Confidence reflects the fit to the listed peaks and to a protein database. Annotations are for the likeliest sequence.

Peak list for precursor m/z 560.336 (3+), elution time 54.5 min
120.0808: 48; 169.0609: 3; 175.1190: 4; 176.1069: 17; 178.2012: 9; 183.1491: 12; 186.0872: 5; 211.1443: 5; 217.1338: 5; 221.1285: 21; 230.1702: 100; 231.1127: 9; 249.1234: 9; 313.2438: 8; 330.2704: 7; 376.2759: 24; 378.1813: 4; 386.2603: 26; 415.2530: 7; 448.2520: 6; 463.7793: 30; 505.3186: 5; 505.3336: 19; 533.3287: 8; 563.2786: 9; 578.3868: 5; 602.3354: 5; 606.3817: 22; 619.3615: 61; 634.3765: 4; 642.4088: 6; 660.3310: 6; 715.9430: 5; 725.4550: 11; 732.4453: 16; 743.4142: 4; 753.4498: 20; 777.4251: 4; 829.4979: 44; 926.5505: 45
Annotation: 120.0808 F immonium | 183.1491 int. PI-CO | 211.1443 int. PI | 221.1285 a2 | 230.1702 cleaved tag | 231.1127 b2-H2O | 249.1234 b2 | 376.2759 y1 | 378.1813 b3-H2O | 415.2530 y5²⁺ | 463.7793 y6²⁺ | 505.3186 y2 | 505.3336 int. FK[TMT6plex] | 602.3354 y3-NH3 | 606.3817 int. TFK[TMT6plex] | 619.3615 y3 | 642.4088 y7²⁺ | 715.9430 y8²⁺ | 725.4550 a4 | 732.4453 y4 | 753.4498 b4 | 829.4979 y5 | 926.5505 y6
Proposed sequence: FTFK[TMT6plex]PPINEK[TMT6plex]
Match confidence: near certain
Elemental formula: C75[13C]8H129N15[15N]2O19
Calculated monoisotopic mass: 1677.9860 Da
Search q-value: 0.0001
Observed mass: 1677.986 Da
Order taken from the database: F1-T2

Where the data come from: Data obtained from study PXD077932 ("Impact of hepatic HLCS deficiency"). Sample organism: Mus musculus. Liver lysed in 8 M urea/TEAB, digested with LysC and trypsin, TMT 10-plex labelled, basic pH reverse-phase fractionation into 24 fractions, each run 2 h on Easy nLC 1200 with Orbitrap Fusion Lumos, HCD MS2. Sample details: run type: fraction series; material: liver; genotype: Hlcs floxed; time: 24 h fasted; tmt mix: eGFP-injected control and iCre-injected Hlcs liver knockout; fraction: 10. Protease used: trypsin. Data were collected with HCD fragmentation on Orbitrap Fusion Lumos.